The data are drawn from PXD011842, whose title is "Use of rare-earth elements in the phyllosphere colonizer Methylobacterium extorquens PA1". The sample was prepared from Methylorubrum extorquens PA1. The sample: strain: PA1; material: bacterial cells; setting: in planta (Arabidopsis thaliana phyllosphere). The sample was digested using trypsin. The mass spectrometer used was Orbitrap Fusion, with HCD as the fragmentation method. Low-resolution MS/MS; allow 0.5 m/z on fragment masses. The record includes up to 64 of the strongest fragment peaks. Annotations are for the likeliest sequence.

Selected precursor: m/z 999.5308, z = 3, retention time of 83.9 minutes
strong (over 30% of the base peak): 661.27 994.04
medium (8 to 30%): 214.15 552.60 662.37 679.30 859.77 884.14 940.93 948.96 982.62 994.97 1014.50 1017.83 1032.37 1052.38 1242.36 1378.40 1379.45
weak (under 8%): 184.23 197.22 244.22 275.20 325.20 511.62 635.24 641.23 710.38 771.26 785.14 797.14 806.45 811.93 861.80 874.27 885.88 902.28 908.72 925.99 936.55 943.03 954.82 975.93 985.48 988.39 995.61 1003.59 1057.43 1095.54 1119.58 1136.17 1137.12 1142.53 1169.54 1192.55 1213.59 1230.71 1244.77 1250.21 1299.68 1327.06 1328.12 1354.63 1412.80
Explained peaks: 214.15 a2 | 275.20 y2 | 661.27 y5 | 679.30 y11 2+ | 785.14 y13 2+ | 884.14 y15 2+ | 940.93 y16 2+ | 1014.50 y17 2+ | 1017.83 y8 | 1192.55 y20 2+ | 1230.71 b11 | 1244.77 y10 | 1378.40 y24 2+
Best candidate: QITGVDLDKFLPTPNINLDKIPEC[Carbamidomethyl]QK (confidence 0.99)
Formula: C133H218N34O42S | Calculated mass: 2995.5689 Da | Precursor error: +0.6 ppm | Backbone bonds with an ion: 11 of 25 | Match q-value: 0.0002 | Residues whose order the peaks leave open: Q1-I2, T3-D6, L7-K9, P12-T13, P14-N15, N17-L18, D19-I21, P22-C24, Q25-K26